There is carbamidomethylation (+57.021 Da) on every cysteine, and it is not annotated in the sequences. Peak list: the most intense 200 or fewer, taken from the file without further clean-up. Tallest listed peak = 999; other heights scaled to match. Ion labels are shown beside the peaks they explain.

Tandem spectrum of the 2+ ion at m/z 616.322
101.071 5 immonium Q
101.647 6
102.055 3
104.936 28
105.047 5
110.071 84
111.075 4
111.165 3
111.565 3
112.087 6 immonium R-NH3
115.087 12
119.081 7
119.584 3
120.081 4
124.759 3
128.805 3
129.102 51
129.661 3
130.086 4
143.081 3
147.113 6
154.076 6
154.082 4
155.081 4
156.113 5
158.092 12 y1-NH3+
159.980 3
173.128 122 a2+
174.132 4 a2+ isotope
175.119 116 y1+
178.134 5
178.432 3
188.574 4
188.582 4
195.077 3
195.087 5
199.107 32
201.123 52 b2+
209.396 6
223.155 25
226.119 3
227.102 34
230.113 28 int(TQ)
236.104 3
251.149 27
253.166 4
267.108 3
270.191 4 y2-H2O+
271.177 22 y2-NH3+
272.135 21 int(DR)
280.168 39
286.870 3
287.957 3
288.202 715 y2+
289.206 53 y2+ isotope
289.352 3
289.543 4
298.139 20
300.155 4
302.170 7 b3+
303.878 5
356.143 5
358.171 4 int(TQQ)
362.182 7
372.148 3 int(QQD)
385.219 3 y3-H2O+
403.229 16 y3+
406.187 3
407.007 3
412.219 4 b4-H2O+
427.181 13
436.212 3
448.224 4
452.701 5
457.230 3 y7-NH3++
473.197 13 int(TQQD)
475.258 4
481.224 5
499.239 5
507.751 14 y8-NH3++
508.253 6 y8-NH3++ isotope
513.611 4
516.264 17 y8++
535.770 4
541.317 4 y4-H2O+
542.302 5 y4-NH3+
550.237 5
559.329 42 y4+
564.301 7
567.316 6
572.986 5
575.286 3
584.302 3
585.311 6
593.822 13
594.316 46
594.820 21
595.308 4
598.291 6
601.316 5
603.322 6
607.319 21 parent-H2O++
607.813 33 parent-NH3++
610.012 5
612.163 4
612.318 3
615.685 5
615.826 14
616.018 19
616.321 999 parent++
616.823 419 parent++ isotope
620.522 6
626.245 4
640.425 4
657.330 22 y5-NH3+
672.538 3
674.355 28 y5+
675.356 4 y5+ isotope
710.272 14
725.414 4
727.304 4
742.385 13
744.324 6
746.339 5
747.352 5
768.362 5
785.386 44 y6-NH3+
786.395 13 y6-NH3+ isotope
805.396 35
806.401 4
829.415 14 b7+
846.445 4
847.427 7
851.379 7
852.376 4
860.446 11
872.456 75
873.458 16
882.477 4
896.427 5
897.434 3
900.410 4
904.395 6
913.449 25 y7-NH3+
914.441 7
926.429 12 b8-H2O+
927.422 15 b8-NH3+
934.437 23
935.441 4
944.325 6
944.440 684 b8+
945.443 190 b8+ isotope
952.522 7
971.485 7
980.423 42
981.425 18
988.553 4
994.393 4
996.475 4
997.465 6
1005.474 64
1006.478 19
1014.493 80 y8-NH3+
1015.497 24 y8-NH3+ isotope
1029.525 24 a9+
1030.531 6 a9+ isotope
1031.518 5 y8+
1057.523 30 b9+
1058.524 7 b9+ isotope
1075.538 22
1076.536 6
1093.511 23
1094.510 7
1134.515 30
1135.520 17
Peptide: SITQQDRDLR
Reliability: 99%
Competing matches: none
Mods: none
Calculated monoisotopic mass: 1230.6317 Da
Bond coverage: 7 of 9
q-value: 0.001
Protein's organism: Homo sapiens

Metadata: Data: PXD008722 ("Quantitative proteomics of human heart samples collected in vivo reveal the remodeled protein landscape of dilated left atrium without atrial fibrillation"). Origin (species): Homo sapiens. Sample conditions: material: right atrium biopsy; clinical group: mitral valve regurgitation; fraction: 12. Digestion enzyme: trypsin. Acquired on Q Exactive with HCD.